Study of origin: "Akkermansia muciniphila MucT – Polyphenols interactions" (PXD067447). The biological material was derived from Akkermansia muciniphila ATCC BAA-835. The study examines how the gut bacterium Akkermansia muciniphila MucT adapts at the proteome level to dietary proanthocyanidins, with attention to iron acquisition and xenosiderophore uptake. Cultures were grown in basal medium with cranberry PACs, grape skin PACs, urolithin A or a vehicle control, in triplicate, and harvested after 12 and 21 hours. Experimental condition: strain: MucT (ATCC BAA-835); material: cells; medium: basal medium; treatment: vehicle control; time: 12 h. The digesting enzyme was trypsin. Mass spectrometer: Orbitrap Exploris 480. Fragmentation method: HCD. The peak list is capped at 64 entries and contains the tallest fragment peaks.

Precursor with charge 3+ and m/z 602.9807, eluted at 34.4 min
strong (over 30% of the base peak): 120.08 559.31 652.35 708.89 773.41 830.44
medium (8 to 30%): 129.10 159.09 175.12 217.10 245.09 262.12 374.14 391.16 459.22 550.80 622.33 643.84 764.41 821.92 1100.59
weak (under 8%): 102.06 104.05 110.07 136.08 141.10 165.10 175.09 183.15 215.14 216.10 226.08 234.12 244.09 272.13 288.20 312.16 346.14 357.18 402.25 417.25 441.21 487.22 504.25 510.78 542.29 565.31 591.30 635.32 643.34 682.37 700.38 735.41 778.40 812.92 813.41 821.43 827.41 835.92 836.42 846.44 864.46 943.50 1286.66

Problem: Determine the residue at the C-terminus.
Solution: R = arginine.

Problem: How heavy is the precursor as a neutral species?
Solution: 1805.920 Da, obtained as 3 × (m/z − 1.00728).

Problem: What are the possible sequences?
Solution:
  FNEIWPRELGYINR | 99%

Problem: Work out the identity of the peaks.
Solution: 175.12 y1; 402.25 y3; 565.31 y4; 622.33 y5; 735.41 y6; 864.46 y7; 510.78 y8++; 559.31 y9++; 652.35 y10++; 708.89 y11++; 773.41 y12++; 830.44 y13++; 262.12 b2; 391.16 b3; 504.25 b4; 272.13 y2-NH3; 1100.59 y9-NH3; 550.80 y9-NH3++; 1286.66 y10-NH3; 643.34 y10-H2O++; 643.84 y10-NH3++; 700.38 y11-NH3++; 764.41 y12-H2O++; 821.43 y13-H2O++; 821.92 y13-NH3++; 245.09 b2-NH3; 374.14 b3-NH3; 487.22 b4-NH3; 234.12 a2; 216.10 internal-NE-CO; 226.08 internal-NE-H2O; 244.09 internal-NE; 357.18 internal-NEI; 102.06 E immonium; 120.08 F immonium; 136.08 Y immonium; 159.09 W immonium